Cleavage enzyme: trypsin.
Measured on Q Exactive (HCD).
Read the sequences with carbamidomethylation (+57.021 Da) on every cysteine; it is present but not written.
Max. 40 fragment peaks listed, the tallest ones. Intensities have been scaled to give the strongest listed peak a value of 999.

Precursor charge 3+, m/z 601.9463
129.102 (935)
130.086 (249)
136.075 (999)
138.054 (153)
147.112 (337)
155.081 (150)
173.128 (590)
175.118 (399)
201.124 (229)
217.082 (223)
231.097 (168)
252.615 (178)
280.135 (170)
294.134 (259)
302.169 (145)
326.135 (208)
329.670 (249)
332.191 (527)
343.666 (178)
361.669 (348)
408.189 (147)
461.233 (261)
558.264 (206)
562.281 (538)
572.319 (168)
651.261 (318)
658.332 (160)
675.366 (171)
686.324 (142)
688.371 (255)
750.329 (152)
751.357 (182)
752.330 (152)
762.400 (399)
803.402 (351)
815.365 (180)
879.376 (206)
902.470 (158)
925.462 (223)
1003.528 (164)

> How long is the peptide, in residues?
It has 15 residues.

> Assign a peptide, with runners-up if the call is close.
#1 AM[Oxidation]REM[Oxidation]VEYSLTEGQK - 99%

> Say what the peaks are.
mz,ion
129.10,y1-H2O
130.09,y1-NH3
136.08,immonium Y
147.11,y1
155.08,b2-CH4SO
173.13,SL-CO internal
201.12,SL internal
231.10,TE internal
252.62,b4++
302.17,SLT internal
326.14,b5++
329.67,y6-NH3++
332.19,y3
461.23,y4
562.28,y5
651.26,b5
658.33,y6-NH3
675.37,y6
686.32,b6-CH4SO
750.33,b6
762.40,y7
815.37,b7-CH4SO
879.38,b7
925.46,y8

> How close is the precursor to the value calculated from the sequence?
Calc. m/z 601.9466, error -0.5 ppm.

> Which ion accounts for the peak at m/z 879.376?
m/z: 879.376 | Ion: b7 | Description: the first 7 residues (AMREMVE), charge 1+

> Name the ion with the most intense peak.
m/z 136.075 is identified as immonium Y, representing the immonium ion of tyrosine.

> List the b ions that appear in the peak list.
b4, b5, b6 and b7.